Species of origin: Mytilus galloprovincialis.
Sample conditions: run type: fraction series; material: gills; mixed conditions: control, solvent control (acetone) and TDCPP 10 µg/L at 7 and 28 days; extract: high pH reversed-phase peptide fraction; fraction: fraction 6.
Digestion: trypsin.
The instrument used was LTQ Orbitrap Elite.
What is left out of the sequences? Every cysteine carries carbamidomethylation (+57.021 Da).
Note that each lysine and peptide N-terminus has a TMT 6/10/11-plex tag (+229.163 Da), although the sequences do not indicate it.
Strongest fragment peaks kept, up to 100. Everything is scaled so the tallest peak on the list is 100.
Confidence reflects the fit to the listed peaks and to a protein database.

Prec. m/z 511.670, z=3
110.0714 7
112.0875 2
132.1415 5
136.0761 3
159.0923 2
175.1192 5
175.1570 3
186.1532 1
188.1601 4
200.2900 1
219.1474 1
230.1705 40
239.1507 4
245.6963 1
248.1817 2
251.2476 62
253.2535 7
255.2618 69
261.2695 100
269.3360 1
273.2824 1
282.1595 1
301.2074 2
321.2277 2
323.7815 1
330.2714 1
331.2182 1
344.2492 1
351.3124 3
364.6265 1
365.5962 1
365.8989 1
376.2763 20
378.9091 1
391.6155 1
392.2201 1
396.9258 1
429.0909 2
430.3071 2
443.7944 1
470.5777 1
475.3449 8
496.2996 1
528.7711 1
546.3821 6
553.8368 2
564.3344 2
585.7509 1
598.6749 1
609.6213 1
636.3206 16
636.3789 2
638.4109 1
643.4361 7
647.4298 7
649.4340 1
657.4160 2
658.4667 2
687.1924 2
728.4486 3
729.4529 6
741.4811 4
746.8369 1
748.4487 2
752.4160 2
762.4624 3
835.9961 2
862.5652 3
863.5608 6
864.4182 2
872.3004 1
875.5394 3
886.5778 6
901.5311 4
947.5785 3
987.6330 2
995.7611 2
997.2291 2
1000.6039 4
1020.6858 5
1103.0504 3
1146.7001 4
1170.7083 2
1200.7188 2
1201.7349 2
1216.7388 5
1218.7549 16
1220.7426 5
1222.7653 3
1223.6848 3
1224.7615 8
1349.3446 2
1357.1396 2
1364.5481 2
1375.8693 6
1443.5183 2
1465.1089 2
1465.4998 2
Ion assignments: {"376.2763": "y1", "475.3449": "y2", "546.3821": "y3", "647.4298": "y4", "762.4624": "y5", "875.5394": "y6", "658.4667": "b2", "886.5778": "b4", "443.7944": "b4²⁺", "987.6330": "b5", "230.1705": "tag ion"}
Proposed sequence: KALDTAVK
How sure: 90%
Other candidates: none
Modifications: only the fixed ones
Molecular formula: C61[13C]12H128N13[15N]3O18
Backbone bonds with an ion: 6 of 7
Observed mass: 1531.988 Da
Order not shown by the fragments: K1-A2